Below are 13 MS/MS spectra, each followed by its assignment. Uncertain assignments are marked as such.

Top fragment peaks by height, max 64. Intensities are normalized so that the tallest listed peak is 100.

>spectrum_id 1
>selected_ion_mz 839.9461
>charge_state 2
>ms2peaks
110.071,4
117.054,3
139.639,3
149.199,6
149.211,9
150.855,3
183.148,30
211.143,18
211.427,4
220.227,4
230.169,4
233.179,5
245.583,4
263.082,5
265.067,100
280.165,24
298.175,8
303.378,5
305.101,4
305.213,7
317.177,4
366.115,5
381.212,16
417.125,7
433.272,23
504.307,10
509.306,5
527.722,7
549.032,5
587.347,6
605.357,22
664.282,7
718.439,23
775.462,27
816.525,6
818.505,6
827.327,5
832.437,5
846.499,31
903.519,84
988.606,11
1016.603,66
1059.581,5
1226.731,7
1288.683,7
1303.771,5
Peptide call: [+304.2071]-QATLGAGLPISTPC[+45.9877]
Conf.: fairly high, 90%
Peak assignments: {"int LP-CO": 183.148, "int LP": 211.143, "y2": 265.067, "int PIS-H2O": 280.165, "int PIS": 298.175, "intact tag": 305.213, "y3": 366.115, "b1": 433.272, "b2": 504.307, "b3-H2O": 587.347, "b3": 605.357, "b4": 718.439, "b5": 775.462, "a6": 818.505, "b6": 846.499, "b7": 903.519, "a8": 988.606, "b8": 1016.603, "b10": 1226.731}

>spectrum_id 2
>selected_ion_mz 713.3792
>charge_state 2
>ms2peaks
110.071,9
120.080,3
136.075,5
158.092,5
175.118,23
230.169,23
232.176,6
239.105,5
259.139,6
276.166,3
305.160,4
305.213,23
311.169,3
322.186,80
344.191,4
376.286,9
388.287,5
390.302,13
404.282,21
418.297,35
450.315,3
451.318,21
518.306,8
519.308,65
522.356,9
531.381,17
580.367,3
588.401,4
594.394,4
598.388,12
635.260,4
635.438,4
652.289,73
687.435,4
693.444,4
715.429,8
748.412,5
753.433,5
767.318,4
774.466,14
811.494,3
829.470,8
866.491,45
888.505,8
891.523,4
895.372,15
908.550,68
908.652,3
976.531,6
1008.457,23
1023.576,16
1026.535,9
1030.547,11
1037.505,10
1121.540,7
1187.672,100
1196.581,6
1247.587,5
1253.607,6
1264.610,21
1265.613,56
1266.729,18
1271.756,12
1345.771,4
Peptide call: [+304.2071]-LLGADGGC[+45.9877]ITR
Conf.: fairly high, 90%
Peak assignments: {"y1-NH3": 158.092, "y1": 175.118, "y2-NH3": 259.139, "y2": 276.166, "intact tag": 305.213, "a1": 390.302, "b1": 418.297, "b2": 531.381, "b3": 588.401, "y6-NH3": 635.260, "y6": 652.289, "y7": 767.318, "b5": 774.466, "b7": 888.505, "y9": 895.372, "y10": 1008.457, "b8": 1037.505}

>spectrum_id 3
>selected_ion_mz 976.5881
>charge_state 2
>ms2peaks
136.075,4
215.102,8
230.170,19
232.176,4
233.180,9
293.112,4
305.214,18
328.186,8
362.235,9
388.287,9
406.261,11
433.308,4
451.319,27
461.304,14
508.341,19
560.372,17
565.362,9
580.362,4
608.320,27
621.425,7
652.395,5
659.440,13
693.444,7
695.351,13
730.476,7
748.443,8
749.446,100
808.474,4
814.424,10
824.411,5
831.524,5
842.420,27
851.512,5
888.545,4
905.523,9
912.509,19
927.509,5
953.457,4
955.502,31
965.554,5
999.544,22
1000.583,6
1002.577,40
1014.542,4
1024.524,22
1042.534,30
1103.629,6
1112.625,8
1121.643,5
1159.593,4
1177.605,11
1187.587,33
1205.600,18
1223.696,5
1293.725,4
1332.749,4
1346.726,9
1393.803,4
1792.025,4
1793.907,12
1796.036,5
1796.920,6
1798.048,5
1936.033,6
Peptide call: (tmtpro)-GVVVATGVNTEIGK(tmtpro)
Conf.: high, 99%
Calculated mass: 1951.1599 Da
Explained intensity: 21%
Bonds covered: 12 of 13
Peak assignments: {"intact tag": 305.214, "b1": 362.235, "a2": 433.308, "y1": 451.319, "b2": 461.304, "y2": 508.341, "b3": 560.372, "y3": 621.425, "b4": 659.440, "b5": 730.476, "b6": 831.524, "y5": 851.512, "b7": 888.545, "y6": 965.554, "y8-H2O": 1103.629, "y8": 1121.643, "y10": 1293.725}

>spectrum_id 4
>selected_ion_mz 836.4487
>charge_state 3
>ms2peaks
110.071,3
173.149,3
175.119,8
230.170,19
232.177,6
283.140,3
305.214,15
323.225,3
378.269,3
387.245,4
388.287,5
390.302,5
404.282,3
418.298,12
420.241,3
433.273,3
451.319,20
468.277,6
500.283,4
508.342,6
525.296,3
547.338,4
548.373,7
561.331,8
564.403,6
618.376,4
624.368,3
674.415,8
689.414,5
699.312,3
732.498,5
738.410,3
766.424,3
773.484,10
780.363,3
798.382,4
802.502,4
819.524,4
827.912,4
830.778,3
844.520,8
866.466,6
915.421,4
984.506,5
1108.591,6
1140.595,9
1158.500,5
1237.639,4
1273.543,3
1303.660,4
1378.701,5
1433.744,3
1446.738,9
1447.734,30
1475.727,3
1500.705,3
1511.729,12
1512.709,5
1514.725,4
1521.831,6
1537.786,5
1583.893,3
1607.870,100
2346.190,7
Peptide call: [+304.2071]-LEAAIK[+304.2071]DNEC[+45.9877]EEGK[+304.2071]
Conf.: fairly high, 90%
Peak assignments: {"intact tag": 305.214, "a1": 390.302, "b1": 418.298, "y1": 451.319, "y2": 508.342, "b2": 547.338, "b3": 618.376, "b4": 689.414, "y4": 766.424, "b5": 802.502, "parent-NH3+++": 830.778, "y5": 915.421, "y7": 1158.500, "y8": 1273.543}

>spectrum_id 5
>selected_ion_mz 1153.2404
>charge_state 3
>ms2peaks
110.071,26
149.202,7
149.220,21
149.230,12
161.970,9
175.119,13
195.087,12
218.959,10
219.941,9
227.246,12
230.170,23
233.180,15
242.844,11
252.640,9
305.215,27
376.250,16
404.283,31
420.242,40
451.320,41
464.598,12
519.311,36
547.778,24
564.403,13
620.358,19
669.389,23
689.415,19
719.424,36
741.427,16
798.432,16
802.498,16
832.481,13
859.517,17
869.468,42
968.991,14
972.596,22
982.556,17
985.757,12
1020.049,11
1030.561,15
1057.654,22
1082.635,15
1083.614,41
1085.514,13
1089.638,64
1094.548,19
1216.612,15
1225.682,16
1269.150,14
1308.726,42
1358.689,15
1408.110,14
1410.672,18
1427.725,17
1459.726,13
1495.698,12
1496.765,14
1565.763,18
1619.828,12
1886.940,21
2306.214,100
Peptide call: (tmtpro)-VDTVNNM(ox)ADELINSGHSDAATIAEW(diox)K(tmtpro)
Conf.: fairly high, 90%
Calculated mass: 3456.6964 Da
Explained intensity: 33%
Bonds covered: 12 of 25
Peak assignments: {"H immonium": 110.071, "intact tag": 305.215, "b1": 404.283, "y1": 451.320, "b2": 519.311, "b3": 620.358, "y2": 669.389, "b4": 719.424, "y3": 798.432, "y4": 869.468, "y5": 982.556, "b7": 1094.548, "b9-CH4SO": 1216.612, "y8": 1225.682, "y23-H2O++": 1410.672, "y10": 1427.725, "b25-NH3++": 1495.698}

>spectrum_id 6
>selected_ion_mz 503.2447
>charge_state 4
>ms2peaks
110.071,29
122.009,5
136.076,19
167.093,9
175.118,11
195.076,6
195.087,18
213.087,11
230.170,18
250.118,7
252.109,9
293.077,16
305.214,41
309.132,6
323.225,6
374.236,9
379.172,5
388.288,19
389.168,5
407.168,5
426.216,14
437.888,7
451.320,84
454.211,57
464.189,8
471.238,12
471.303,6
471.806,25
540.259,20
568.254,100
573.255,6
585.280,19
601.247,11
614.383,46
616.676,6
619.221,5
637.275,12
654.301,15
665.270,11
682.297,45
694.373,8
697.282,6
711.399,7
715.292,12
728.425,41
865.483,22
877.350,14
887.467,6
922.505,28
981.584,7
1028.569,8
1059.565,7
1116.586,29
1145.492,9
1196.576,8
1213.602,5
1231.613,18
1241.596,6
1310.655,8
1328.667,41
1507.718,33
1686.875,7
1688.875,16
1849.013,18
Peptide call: [+304.2071]-C[+45.9877]NNPN[+0.9840]GHGHNYK[+304.2071]
Conf.: fairly high, 85%
Peak assignments: {"H immonium": 110.071, "Y immonium": 136.076, "int GH-CO": 167.093, "int GH": 195.087, "int PN[+0.9840]": 213.087, "int HN": 252.109, "intact tag": 305.214, "int GHN": 309.132, "int GHGH": 389.168, "int PN[+0.9840]GH": 407.168, "a1": 426.216, "y1": 451.320, "b1": 454.211, "int PN[+0.9840]GHG": 464.189, "a2": 540.259, "b2": 568.254, "int PN[+0.9840]GHGH": 601.247, "y2": 614.383, "a3": 654.301, "b3-NH3": 665.270, "b3": 682.297, "y3-NH3": 711.399, "y3": 728.425, "y4": 865.483, "b5-NH3": 877.350, "y5": 922.505, "y6": 1059.565, "y7": 1116.586, "y8": 1231.613, "y9": 1328.667}

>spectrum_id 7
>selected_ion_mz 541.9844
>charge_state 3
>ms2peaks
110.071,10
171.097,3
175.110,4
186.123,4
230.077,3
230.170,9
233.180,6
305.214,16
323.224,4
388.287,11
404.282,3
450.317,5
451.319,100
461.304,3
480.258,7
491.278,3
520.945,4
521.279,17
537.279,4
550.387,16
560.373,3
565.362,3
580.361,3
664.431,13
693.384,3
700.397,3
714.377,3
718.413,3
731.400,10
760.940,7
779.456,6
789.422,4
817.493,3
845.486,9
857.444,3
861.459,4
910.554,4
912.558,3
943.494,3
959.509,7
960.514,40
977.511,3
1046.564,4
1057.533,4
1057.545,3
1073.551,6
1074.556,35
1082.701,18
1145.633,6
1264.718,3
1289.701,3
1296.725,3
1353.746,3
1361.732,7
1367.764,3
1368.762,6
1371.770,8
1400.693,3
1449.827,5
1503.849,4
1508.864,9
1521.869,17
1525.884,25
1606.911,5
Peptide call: (tmtpro)-M(ox)HVRDNVK(tmtpro) with an M+1 precursor
Conf.: fairly high, 85%
Calculated mass: 1621.9219 Da
Explained intensity: 47%
Bonds covered: 4 of 7
Peak assignments: {"H immonium": 110.071, "intact tag": 305.214, "y1": 451.319, "b5++": 480.258, "b6++": 537.279, "y2": 550.387, "y3": 664.431, "y4": 779.456, "b5": 959.509, "b5 iso1": 960.514, "b6": 1073.551, "b6 iso1": 1074.556}

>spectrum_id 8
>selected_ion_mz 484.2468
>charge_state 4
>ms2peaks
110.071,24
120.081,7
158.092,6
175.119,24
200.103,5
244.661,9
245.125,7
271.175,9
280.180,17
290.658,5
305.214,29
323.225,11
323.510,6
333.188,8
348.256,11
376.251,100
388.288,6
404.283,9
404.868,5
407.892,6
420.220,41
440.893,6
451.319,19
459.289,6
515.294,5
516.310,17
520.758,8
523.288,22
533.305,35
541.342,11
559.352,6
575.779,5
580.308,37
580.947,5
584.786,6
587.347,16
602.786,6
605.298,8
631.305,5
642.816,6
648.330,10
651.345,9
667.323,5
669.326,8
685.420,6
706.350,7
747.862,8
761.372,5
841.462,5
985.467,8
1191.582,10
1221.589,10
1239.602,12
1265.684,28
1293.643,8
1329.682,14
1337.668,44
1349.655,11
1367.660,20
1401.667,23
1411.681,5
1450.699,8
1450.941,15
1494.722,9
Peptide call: (tmtpro)-AM(ox)GAAQVVVTDLSASR, carrying a calcium ion in place of two protons (+37.947 Da) at an undetermined site
Conf.: fairly high, 90%
Peak assignments: {"y1-NH3": 158.092, "y1": 175.119, "int AQ": 200.103, "y2-NH3": 245.125, "intact tag": 305.214, "y3": 333.188, "a1": 348.256, "b1": 376.251, "y4": 420.220, "b2-CH4SO": 459.289, "y5-H2O": 515.294, "b3-CH4SO": 516.310, "b2": 523.288, "y5": 533.305, "b3": 580.308, "b4-CH4SO": 587.347, "b4": 651.345, "y13-NH3++": 669.326, "y14++": 706.350, "y9": 985.467, "b11-CH4SO": 1337.668, "b11": 1401.667, "y14": 1411.681, "y15-CH4SO": 1494.722}

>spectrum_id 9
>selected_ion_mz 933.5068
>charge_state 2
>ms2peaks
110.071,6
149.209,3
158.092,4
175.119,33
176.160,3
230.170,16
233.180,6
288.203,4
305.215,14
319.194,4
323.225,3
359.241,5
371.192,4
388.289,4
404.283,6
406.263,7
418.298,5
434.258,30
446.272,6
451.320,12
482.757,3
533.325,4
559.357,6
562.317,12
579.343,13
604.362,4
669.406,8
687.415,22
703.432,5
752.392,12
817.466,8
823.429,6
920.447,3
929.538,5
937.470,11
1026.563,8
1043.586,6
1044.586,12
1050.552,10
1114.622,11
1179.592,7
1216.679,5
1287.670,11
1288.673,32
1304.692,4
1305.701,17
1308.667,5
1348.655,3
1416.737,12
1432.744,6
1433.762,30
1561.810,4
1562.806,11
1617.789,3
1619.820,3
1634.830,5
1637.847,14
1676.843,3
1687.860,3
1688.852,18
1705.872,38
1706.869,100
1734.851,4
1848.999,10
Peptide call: (tmtpro)-EQW(kyn)ANLEQLSAIR
Conf.: fairly high, 90%
Calculated mass: 1864.9968 Da
Explained intensity: 37%
Bonds covered: 12 of 12
Peak assignments: {"y1-NH3": 158.092, "y1": 175.119, "y2": 288.203, "intact tag": 305.215, "y3": 359.241, "int LEQ": 371.192, "a1": 406.263, "b1": 434.258, "y4": 446.272, "y5": 559.357, "b2": 562.317, "y6-H2O": 669.406, "y6": 687.415, "b3": 752.392, "b4": 823.429, "b5-NH3": 920.447, "y8": 929.538, "b5": 937.470, "y9-NH3": 1026.563, "y9": 1043.586, "b6": 1050.552, "y10": 1114.622, "b7": 1179.592, "y11-NH3": 1287.670, "y11": 1304.692, "y12": 1432.744}

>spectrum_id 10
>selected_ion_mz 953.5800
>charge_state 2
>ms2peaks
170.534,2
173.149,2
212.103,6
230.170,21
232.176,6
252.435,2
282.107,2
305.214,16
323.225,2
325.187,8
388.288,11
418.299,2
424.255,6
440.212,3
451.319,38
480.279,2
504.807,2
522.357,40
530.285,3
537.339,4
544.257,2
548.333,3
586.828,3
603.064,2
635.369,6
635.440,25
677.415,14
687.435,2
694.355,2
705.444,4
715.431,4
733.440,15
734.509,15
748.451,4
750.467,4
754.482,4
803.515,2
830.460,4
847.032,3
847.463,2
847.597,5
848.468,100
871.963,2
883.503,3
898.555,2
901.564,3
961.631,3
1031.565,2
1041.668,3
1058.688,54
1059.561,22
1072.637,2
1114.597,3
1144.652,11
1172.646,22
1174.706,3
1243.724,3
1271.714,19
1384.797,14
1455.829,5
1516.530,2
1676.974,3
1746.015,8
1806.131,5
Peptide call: (tmtpro)-LSK(succ)DPNIVIAK(tmtpro)
Conf.: fairly high, 90%
Calculated mass: 1905.1432 Da
Explained intensity: 77%
Bonds covered: 9 of 10
Peak assignments: {"int PN": 212.103, "intact tag": 305.214, "int PNI": 325.187, "b1": 418.299, "int PNIV": 424.255, "int DPNI": 440.212, "y1": 451.319, "y2": 522.357, "b6++": 530.285, "int PNIVI": 537.339, "b7++": 586.828, "y3": 635.440, "a3": 705.444, "b3-H2O": 715.431, "b3": 733.440, "y4": 734.509, "b4-H2O": 830.460, "y5": 847.597, "b4": 848.468, "y6": 961.631, "a6": 1031.565, "y7-NH3": 1041.668, "y7": 1058.688, "b6": 1059.561, "a7": 1144.652, "b7": 1172.646, "a8": 1243.724, "b8": 1271.714, "b9": 1384.797, "b10": 1455.829}

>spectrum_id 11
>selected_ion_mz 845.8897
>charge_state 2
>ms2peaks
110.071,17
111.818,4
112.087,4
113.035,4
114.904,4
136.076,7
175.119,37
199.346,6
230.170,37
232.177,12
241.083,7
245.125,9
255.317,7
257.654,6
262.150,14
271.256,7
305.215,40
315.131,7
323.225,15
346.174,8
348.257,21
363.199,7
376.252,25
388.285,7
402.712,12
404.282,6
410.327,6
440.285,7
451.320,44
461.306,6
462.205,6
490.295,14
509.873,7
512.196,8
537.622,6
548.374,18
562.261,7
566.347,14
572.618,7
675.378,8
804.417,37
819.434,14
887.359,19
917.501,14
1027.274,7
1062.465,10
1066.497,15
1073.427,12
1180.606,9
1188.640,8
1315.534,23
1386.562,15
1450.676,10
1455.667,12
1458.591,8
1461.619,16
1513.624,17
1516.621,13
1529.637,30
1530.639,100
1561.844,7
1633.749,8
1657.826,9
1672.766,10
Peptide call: [+304.2071]-ANQGEIC[+45.9877]LC[+45.9877]TSR
Conf.: fairly high, 90%
Peak assignments: {"R-NH3 immonium": 112.087, "y1": 175.119, "y2-NH3": 245.125, "y2": 262.150, "intact tag": 305.215, "int QGE": 315.131, "y3-NH3": 346.174, "a1": 348.257, "y3": 363.199, "b1": 376.252, "b2": 490.295, "y4": 512.196, "b4": 675.378, "b5": 804.417, "y7": 887.359, "b6": 917.501, "b7": 1066.497, "y9": 1073.427, "y11": 1315.534}

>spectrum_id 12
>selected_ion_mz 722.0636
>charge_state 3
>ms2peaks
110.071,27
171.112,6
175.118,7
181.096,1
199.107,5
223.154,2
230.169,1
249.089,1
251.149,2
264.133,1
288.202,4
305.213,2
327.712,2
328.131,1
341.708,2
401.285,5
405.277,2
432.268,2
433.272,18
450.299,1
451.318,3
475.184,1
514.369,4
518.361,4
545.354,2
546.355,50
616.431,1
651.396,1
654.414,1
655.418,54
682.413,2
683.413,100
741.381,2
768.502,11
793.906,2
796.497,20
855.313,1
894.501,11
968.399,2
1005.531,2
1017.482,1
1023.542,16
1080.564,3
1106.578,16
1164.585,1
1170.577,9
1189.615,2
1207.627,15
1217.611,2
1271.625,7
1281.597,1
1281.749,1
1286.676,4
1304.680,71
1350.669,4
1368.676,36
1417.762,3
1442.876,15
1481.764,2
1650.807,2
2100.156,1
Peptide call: (tmtpro)-QLHIPTM(ox)EN(-nh3)GPELILR
Conf.: medium, 70%
Peak assignments: {"H immonium": 110.071, "int PT-CO": 171.112, "y1": 175.118, "int PT-H2O": 181.096, "int PT": 199.107, "int LH-CO": 223.154, "int TM(ox)": 249.089, "int LH": 251.149, "y2": 288.202, "intact tag": 305.213, "y3": 401.285, "a1": 405.277, "b1": 433.272, "int PTM(ox)E": 475.184, "y4": 514.369, "a2": 518.361, "b2": 546.355, "a3": 655.418, "b3": 683.413, "y13++": 741.381, "a4": 768.502, "b4": 796.497, "y8": 894.501, "y9-H2O": 1005.531, "y9": 1023.542, "y10-CH4SO": 1106.578, "y10": 1170.577, "y11-CH4SO": 1207.627, "y11": 1271.625, "y12-CH4SO": 1304.680, "b9-NH3": 1350.669, "y12": 1368.676, "y13-CH4SO": 1417.762, "y13": 1481.764, "b12": 1650.807}

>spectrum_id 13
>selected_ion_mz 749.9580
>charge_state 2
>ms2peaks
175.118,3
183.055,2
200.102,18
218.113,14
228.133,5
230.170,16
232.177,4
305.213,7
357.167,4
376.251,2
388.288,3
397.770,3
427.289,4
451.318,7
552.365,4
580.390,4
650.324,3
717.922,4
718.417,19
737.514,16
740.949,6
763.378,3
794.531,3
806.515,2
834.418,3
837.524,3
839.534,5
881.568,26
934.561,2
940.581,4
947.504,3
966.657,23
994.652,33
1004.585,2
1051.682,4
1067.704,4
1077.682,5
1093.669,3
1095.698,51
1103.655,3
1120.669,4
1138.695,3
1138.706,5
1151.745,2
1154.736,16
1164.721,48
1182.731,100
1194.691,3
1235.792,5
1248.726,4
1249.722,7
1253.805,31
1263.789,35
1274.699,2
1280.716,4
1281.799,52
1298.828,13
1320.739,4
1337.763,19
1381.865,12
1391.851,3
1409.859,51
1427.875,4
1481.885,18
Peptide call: (tmtpro)-K(tmtpro)GSITSVQA
Conf.: high, 99%
Calculated mass: 1497.9012 Da
Explained intensity: 72%
Bonds covered: 8 of 8
Peak assignments: {"y2-H2O": 200.102, "y2": 218.113, "int VQ": 228.133, "intact tag": 305.213, "b1": 737.514, "parent-H2O++": 740.949, "b2": 794.531, "b3": 881.568, "a4": 966.657, "b4": 994.652, "a5": 1067.704, "b5-H2O": 1077.682, "b5": 1095.698, "a6": 1154.736, "b6-H2O": 1164.721, "b6": 1182.731, "a7": 1253.805, "b7-H2O": 1263.789, "b7": 1281.799, "a8": 1381.865, "b8-H2O": 1391.851, "b8": 1409.859}

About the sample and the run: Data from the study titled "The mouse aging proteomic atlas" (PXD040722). The sample was prepared from Mus musculus. For digestion, trypsin was used. Which instrument? Orbitrap Fusion Lumos.